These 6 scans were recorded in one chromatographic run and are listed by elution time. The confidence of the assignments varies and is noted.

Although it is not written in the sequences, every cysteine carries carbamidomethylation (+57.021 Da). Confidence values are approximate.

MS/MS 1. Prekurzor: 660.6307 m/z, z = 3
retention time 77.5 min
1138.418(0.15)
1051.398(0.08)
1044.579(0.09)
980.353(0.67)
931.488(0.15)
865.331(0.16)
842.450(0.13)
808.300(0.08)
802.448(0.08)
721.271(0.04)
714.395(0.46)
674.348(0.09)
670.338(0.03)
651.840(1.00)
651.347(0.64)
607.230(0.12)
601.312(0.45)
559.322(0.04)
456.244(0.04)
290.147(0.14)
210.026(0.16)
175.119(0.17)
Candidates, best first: {"MRELALQSAN(+0.98)GSNSDDDR": "confident"}
Fragment assignments:
1138.418(0.15) <y11>
1051.398(0.08) <y10>
1044.579(0.09) <unassigned>
980.353(0.67) <y9>
931.488(0.15) <unassigned>
865.331(0.16) <y8>
842.450(0.13) <b7>
808.300(0.08) <y7>
802.448(0.08) <unassigned>
721.271(0.04) <y6>
714.395(0.46) <b6>
674.348(0.09) <unassigned>
670.338(0.03) <unassigned>
651.840(1.00) <unassigned>
651.347(0.64) <unassigned>
607.230(0.12) <y5>
601.312(0.45) <b5>
559.322(0.04) <unassigned>
456.244(0.04) <b8-H2O(2+)>
290.147(0.14) <y2>
210.026(0.16) <unassigned>
175.119(0.17) <y1>

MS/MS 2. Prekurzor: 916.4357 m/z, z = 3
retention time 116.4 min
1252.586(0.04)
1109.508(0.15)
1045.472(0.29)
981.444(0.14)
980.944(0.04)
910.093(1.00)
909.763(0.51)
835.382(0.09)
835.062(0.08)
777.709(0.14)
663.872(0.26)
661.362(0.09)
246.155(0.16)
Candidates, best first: {"ELGDLKENAEYHAAREEQGMVEAR with an M+2 precursor": "possible"}
Fragment assignments:
1252.586(0.04) <unassigned>
1109.508(0.15) <y19(2+)>
1045.472(0.29) <y18(2+)>
981.444(0.14) <y17(2+) 13C>
980.944(0.04) <y17(2+)>
910.093(1.00) <prec-NH3(3+)>
909.763(0.51) <prec-H2O(3+)>
835.382(0.09) <unassigned>
835.062(0.08) <y22(3+)>
777.709(0.14) <unassigned>
663.872(0.26) <unassigned>
661.362(0.09) <unassigned>
246.155(0.16) <y2>

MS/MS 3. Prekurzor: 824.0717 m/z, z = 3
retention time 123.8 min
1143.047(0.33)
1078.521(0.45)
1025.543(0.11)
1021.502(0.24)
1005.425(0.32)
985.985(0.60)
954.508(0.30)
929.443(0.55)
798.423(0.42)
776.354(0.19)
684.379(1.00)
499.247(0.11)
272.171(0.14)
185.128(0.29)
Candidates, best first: {"ALENAINNLRGGAAVNDANAEESR with an M+1 precursor": "probable"}
Fragment assignments:
1143.047(0.33) <y22(2+)>
1078.521(0.45) <y21(2+)>
1025.543(0.11) <unassigned>
1021.502(0.24) <y20(2+)>
1005.425(0.32) <y9>
985.985(0.60) <y19(2+)>
954.508(0.30) <unassigned>
929.443(0.55) <y18(2+)>
798.423(0.42) <unassigned>
776.354(0.19) <y7>
684.379(1.00) <unassigned>
499.247(0.11) <b5>
272.171(0.14) <unassigned>
185.128(0.29) <b2>

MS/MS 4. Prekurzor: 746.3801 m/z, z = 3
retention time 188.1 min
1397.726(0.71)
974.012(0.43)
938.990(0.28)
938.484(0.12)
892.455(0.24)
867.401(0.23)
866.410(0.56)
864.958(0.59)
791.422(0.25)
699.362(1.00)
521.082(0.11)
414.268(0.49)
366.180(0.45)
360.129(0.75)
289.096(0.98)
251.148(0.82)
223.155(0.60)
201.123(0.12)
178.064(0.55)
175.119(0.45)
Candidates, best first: {"CQAFFALPFDHLDREQLK with an M+2 precursor": "probable"}
Fragment assignments:
1397.726(0.71) <y11>
974.012(0.43) <y16(2+)>
938.990(0.28) <y15(2+) 13C>
938.484(0.12) <y15(2+)>
892.455(0.24) <unassigned>
867.401(0.23) <unassigned>
866.410(0.56) <unassigned>
864.958(0.59) <y14(2+)>
791.422(0.25) <y13(2+)>
699.362(1.00) <y11(2+)>
521.082(0.11) <unassigned>
414.268(0.49) <unassigned>
366.180(0.45) <internal AFF>
360.129(0.75) <b3>
289.096(0.98) <b2>
251.148(0.82) <internal HL>
223.155(0.60) <internal HL-CO>
201.123(0.12) <unassigned>
178.064(0.55) <unassigned>
175.119(0.45) <unassigned>

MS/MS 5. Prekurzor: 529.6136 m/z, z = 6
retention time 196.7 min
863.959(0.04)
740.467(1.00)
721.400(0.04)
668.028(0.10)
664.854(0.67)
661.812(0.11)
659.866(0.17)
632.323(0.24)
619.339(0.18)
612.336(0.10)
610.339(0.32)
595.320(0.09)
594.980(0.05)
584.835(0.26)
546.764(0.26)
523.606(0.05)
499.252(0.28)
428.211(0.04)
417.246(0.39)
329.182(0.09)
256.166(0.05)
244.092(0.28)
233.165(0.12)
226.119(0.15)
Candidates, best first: {"AGDIAALIGMKDVTTGDTLCNADKPIILER with an M+1 precursor": "probable"}
Fragment assignments:
863.959(0.04) <unassigned>
740.467(1.00) <y6>
721.400(0.04) <y12(2+)>
668.028(0.10) <unassigned>
664.854(0.67) <y11(2+)>
661.812(0.11) <unassigned>
659.866(0.17) <unassigned>
632.323(0.24) <unassigned>
619.339(0.18) <b13-H2O(2+)>
612.336(0.10) <b7>
610.339(0.32) <unassigned>
595.320(0.09) <unassigned>
594.980(0.05) <unassigned>
584.835(0.26) <y10(2+)>
546.764(0.26) <unassigned>
523.606(0.05) <unassigned>
499.252(0.28) <b6>
428.211(0.04) <b5>
417.246(0.39) <y3>
329.182(0.09) <unassigned>
256.166(0.05) <internal IAA>
244.092(0.28) <b3>
233.165(0.12) <unassigned>
226.119(0.15) <unassigned>

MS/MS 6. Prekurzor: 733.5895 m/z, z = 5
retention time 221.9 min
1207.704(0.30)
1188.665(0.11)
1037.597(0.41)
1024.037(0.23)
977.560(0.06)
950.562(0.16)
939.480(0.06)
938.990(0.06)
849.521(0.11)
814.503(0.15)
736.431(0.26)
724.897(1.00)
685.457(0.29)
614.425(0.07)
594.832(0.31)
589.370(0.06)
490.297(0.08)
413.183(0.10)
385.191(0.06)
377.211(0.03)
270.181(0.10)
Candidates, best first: {"AVVVLDENDKVLHSELVGEIADEPNYEAALAVLK with an M+1 precursor": "possible"}
Fragment assignments:
1207.704(0.30) <unassigned>
1188.665(0.11) <y11>
1037.597(0.41) <unassigned>
1024.037(0.23) <b19(2+)>
977.560(0.06) <y9>
950.562(0.16) <unassigned>
939.480(0.06) <unassigned>
938.990(0.06) <unassigned>
849.521(0.11) <unassigned>
814.503(0.15) <y8>
736.431(0.26) <unassigned>
724.897(1.00) <unassigned>
685.457(0.29) <y7>
614.425(0.07) <y6>
594.832(0.31) <y11(2+)>
589.370(0.06) <unassigned>
490.297(0.08) <unassigned>
413.183(0.10) <unassigned>
385.191(0.06) <unassigned>
377.211(0.03) <unassigned>
270.181(0.10) <b3>

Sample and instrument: The sample comes from Pseudomonas putida KT2440. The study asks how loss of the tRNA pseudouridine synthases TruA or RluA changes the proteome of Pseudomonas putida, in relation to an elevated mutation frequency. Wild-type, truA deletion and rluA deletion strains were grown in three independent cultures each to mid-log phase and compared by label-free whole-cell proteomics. The sample: strain: PaW85 (KT2440 isogenic); material: whole cells; genotype: wild type; medium: M9 glucose + casamino acids; time: mid-log phase. Digestion of the proteins employed trypsin. Acquisition was done on LTQ Orbitrap XL.